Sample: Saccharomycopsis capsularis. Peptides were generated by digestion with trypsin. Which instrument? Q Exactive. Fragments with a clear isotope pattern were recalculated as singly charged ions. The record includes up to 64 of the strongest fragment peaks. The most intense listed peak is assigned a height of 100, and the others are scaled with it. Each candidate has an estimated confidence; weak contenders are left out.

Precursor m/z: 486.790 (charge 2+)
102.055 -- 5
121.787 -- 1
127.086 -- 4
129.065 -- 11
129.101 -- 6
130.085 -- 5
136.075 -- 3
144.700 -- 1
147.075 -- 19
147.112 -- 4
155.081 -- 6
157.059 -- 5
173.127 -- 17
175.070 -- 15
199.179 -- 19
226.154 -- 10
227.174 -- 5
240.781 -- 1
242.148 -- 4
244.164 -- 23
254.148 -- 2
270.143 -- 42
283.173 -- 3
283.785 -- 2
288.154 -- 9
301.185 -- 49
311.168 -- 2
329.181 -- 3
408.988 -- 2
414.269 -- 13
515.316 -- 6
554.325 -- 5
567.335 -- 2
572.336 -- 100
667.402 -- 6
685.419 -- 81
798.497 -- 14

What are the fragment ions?
147.112 → y1 +K
244.164 → y2 +P
301.185 → y3 +G
414.269 → y4 +I
515.316 → y5 +T
572.336 → y6 +G
685.419 → y7 +I
798.497 → y8 +I
175.070 → b2 +SS
288.154 → b3 +I
129.101 → y1-H2O
130.085 → y1-NH3
226.154 → y2-H2O
283.173 → y3-H2O
554.325 → y6-H2O
157.059 → b2-H2O
270.143 → b3-H2O
147.075 → a2
127.086 → GP-CO internal
155.081 → GP internal
199.179 → II-CO internal
227.174 → II internal
329.181 → GTIG internal

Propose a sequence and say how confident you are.
SSIIGTIGPK 0.99